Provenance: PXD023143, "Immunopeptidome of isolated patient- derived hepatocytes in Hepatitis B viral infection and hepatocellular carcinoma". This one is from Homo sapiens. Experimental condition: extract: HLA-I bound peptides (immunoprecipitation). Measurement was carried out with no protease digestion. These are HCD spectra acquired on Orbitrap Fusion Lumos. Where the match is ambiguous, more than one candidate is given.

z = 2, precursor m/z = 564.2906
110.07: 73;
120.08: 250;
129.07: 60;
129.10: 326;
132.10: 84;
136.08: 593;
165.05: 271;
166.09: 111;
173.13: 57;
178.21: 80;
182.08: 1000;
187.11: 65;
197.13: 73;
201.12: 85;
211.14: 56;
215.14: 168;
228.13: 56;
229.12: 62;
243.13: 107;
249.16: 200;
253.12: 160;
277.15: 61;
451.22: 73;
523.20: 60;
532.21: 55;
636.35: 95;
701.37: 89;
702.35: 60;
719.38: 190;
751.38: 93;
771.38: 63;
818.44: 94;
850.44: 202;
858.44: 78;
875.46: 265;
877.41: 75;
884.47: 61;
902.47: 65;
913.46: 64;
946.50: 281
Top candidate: KLFDNTVGAY (high, 90%)
Mods: none
Share of listed intensity explained: 56%
Bonds covered: 4 of 9
Source protein: Transmembrane protein 223 (TMEM223, A0PJW6)
Location: 190-199
Taxon: Homo sapiens
Observed mass: 1126.567 Da
Order not fixed by the main ion series: K1-T6
Peak assignments: 120.08 = imm. F, 129.07 = internal-GA, 136.08 = imm. Y, 173.13 = internal-TV-CO, 182.08 = y1, 201.12 = internal-TV, 228.13 = internal-VGA, 253.12 = y2, 701.37 = b6-H2O, 702.35 = b6-NH3, 719.38 = b6, 818.44 = b7, 858.44 = b8-NH3, 875.46 = b8, 946.50 = b9